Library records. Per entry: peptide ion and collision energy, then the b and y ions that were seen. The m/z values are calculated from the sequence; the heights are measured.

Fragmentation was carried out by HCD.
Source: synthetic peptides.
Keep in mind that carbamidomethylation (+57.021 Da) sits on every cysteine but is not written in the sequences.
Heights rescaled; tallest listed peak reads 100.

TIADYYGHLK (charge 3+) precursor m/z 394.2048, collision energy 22
147.113: 5 <y1>
215.139: 27 <b2>
260.197: 6 <y2>
286.176: 1 <b3>
309.174: 2 <y5^2+>
390.706: 37 <y6^2+>
397.256: 3 <y3>
401.203: 2 <b4>
448.219: 20 <y7^2+>
454.277: 29 <y4>
483.738: 100 <y8^2+>
540.280: 8 <y9^2+>
617.341: 26 <y5>
780.404: 20 <y6>
895.431: 8 <y7>
966.468: 2 <y8>

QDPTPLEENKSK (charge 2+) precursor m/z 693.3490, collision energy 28
147.113: 7 <y1>
234.145: 8 <y2>
244.093: 27 <b2>
442.193: 7 <b4>
472.756: 52 <y8^2+>
571.806: 100 <y10^2+>
620.296: 4 <b11^2+>
629.320: 9 <y11^2+>
734.368: 8 <y6>
944.505: 69 <y8>
1045.552: 6 <y9>
1142.605: 48 <y10>

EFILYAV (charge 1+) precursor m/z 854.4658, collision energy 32
189.123: 7 <y2>
277.118: 100 <b2>
352.187: 5 <y3>
390.202: 85 <b3>
465.271: 2 <y4>
503.286: 16 <b4>
666.350: 4 <b5>
737.387: 1 <b6>

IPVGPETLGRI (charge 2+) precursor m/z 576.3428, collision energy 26
132.102: 2 <y1>
211.144: 14 <b2>
310.213: 5 <b3>
345.224: 2 <y3>
367.234: 6 <b4>
393.229: 3 <y7^2+>
421.740: 3 <y8^2+>
471.274: 3 <y9^2+>
510.795: 3 <b10^2+>
519.801: 100 <y10^2+>
559.356: 2 <y5>
688.399: 1 <y6>
785.452: 13 <y7>
842.473: 36 <y8>
941.541: 21 <y9>
1038.594: 6 <y10>

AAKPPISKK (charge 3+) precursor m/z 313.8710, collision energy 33
143.081: 12 <b2>
147.113: 52 <y1>
271.176: 14 <b3>
275.208: 19 <y2>
286.692: 16 <y5^2+>
335.218: 40 <y6^2+>
362.240: 78 <y3>
368.229: 73 <b4>
465.282: 8 <b5>
475.324: 18 <y4>
572.377: 72 <y5>
669.429: 100 <y6>

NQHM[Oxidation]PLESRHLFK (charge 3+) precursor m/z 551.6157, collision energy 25
147.113: 24 <y1>
243.109: 19 <b2>
294.181: 8 <y2>
380.168: 5 <b3>
394.232: 28 <y6^2+>
527.203: 10 <b4>
563.822: 20 <y9^2+>
623.791: 8 <b10^2+>
637.340: 21 <y10^2+>
680.333: 14 <b11^2+>
705.869: 100 <y11^2+>
753.867: 23 <b12^2+>
787.457: 3 <y6>
866.383: 3 <b7>
1126.637: 6 <y9>

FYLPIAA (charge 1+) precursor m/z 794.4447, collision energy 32
161.092: 6 <y2>
274.176: 9 <y3>
311.139: 52 <b2>
371.229: 100 <y4>
424.223: 7 <b3>
484.313: 12 <y5>
521.276: 9 <b4>
705.397: 2 <b6>

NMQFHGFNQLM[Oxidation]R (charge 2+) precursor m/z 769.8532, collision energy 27
175.119: 22 <y1>
246.091: 26 <b2>
322.154: 6 <y2>
374.149: 70 <b3>
435.238: 8 <y3>
509.748: 40 <y8^2+>
521.218: 29 <b4>
583.282: 19 <y9^2+>
647.311: 21 <y10^2+>
658.277: 44 <b5>
677.340: 15 <y5>
712.832: 16 <y11^2+>
715.298: 15 <b6>
824.408: 11 <y6>
862.366: 9 <b7>
881.430: 100 <y7>
1018.489: 66 <y8>
1104.468: 5 <b9>
1165.557: 36 <y9>
1217.552: 7 <b10>
1293.616: 14 <y10>
1364.587: 7 <b11>

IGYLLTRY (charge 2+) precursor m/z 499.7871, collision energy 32
171.113: 13 <b2>
182.081: 6 <y1>
334.176: 25 <b3>
338.182: 3 <y2>
439.230: 23 <y3>
447.260: 3 <b4>
552.314: 74 <y4>
665.398: 60 <y5>
817.493: 1 <b7>
828.461: 32 <y6>
885.483: 100 <y7>

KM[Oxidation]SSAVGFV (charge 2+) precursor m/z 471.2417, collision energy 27
118.086: 34 <y1>
265.155: 22 <y2>
276.138: 1 <b2>
310.657: 3 <b6^2+>
322.176: 6 <y3>
339.168: 11 <b7^2+>
363.170: 1 <b3>
412.702: 3 <b8^2+>
421.245: 1 <y4>
521.239: 11 <b5>
620.307: 29 <b6>
677.329: 100 <b7>
824.397: 35 <b8>

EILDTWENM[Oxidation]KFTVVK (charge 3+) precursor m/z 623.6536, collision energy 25
147.113: 3 <y1>
243.134: 12 <b2>
246.181: 3 <y2>
356.218: 2 <b3>
491.773: 6 <y8^2+>
556.294: 13 <y9^2+>
593.366: 2 <y5>
649.334: 36 <y10^2+>
699.858: 60 <y11^2+>
757.371: 100 <y12^2+>
758.372: 21 <b6>
813.913: 82 <y13^2+>
870.455: 2 <y14^2+>
982.539: 2 <y8>
1111.582: 2 <y9>

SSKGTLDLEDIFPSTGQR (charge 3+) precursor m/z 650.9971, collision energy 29
175.119: 4 <y1>
323.169: 28 <y6^2+>
360.199: 3 <y3>
396.704: 12 <y7^2+>
401.719: 1 <b8^2+>
461.247: 5 <y4>
466.240: 2 <b9^2+>
523.754: 11 <b10^2+>
548.279: 11 <y5>
574.320: 4 <b6>
580.296: 2 <b11^2+>
645.331: 100 <y6>
689.346: 8 <b7>
792.400: 28 <y7>
802.430: 5 <b8>
905.484: 3 <y8>
931.473: 3 <b9>
932.476: 2 <y17^2+>
1020.511: 4 <y9>
1046.500: 27 <b10>
1149.553: 1 <y10>
1159.584: 11 <b11>
1306.652: 3 <b12>